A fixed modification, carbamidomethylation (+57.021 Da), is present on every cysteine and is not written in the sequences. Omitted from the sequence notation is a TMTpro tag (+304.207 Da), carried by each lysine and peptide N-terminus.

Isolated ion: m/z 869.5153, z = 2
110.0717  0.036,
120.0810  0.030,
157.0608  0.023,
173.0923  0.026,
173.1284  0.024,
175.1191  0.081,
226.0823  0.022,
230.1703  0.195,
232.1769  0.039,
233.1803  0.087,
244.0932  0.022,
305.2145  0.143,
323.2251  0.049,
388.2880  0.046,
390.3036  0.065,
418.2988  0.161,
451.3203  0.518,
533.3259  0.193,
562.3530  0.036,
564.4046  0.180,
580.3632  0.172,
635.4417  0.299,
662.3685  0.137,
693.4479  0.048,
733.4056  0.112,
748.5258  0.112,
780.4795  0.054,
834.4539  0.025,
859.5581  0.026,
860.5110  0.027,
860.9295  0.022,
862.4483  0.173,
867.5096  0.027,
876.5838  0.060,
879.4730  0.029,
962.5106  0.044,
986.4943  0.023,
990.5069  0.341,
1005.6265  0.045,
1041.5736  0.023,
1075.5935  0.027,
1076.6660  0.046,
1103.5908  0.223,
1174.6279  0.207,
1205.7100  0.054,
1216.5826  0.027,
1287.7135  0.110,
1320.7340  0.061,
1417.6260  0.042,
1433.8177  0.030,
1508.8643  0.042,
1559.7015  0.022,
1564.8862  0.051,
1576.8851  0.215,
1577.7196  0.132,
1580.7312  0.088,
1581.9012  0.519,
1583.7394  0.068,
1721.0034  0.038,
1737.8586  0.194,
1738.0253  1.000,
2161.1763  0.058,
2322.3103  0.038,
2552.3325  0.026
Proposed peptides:
- LDEAEQIALK: 50%
- LDEAEQLALK: 50%
Fragment annotation for the first candidate:
precursor 1738.03
y1 451.32
b6 990.51
y3 635.44
b7 1103.59
b8 1174.63
b2 533.33
y2 564.40
b5 862.45
b1 418.30
tag ion 305.21
b3 662.37
b4 733.41
y4 748.53
b9 1287.71
a1 390.30
y9 1320.73
y5 876.58
y8 1205.71
y7 1076.67
y6 1005.63
a6 962.51
precursor-H2O^2+ 860.51
a7 1075.59
y5-NH3 859.56
a5 834.45

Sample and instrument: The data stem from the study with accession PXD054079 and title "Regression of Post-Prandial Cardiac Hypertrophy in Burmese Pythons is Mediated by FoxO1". Species of origin: Python bivittatus. Experimental condition: material: heart ventricle tissue; mixed: pooled feeding timepoints (TMT multiplex). The proteins were cleaved with trypsin. Run on Q Exactive HF-X. These are deconvoluted peaks, so an ion of higher charge, the precursor included, can appear at its 1+ m/z.